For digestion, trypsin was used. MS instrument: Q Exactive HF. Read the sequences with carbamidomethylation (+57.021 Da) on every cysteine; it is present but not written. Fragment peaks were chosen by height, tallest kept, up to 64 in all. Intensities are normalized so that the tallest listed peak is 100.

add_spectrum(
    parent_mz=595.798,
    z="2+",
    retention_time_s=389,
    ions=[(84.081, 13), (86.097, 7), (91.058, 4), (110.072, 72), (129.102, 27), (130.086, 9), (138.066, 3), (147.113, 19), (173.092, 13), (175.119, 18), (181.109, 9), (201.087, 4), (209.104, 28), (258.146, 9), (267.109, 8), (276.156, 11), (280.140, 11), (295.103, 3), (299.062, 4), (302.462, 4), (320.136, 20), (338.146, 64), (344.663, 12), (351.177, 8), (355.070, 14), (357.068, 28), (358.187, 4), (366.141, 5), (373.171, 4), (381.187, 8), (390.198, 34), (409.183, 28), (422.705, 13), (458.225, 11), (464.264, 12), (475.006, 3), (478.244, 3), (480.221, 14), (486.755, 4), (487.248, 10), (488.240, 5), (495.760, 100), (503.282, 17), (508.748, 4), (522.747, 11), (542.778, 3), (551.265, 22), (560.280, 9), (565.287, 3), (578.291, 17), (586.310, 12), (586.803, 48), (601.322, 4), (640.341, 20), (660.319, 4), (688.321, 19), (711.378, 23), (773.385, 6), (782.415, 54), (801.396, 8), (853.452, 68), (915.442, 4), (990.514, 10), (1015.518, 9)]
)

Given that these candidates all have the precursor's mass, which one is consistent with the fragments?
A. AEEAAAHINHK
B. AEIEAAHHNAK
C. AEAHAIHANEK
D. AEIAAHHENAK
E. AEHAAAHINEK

Answer: E

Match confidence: 0.99
Marked peaks: 495.760 y_9(2+); 110.072 immonium H; 853.452 y_8; 338.146 b_3; 782.415 y_7; 390.198 y_3; 409.183 b_4; 209.104 internal-HA; 129.102 y_1-18; 711.378 y_6; 640.341 y_5; 320.136 b_3-18; 147.113 y_1; 688.321 b_7; 503.282 y_4; 480.221 b_5; 173.092 a_2; 84.081 immonium K-17; 344.663 b_7(2+); 280.140 internal-HAA; 458.225 b_9(2+); 522.747 b_10(2+); 276.156 y_2; 487.248 y_9-17(2+); 990.514 y_9; 560.280 y_10(2+); 258.146 y_2-18; 130.086 y_1-17; 181.109 internal-HA-28; 351.177 internal-HAAA; 267.109 internal-EH; 801.396 b_8; 381.187 a_4; 86.097 immonium L/I; 660.319 a_7; 373.171 y_3-17; 201.087 b_2; 486.755 y_9-18(2+); 915.442 b_9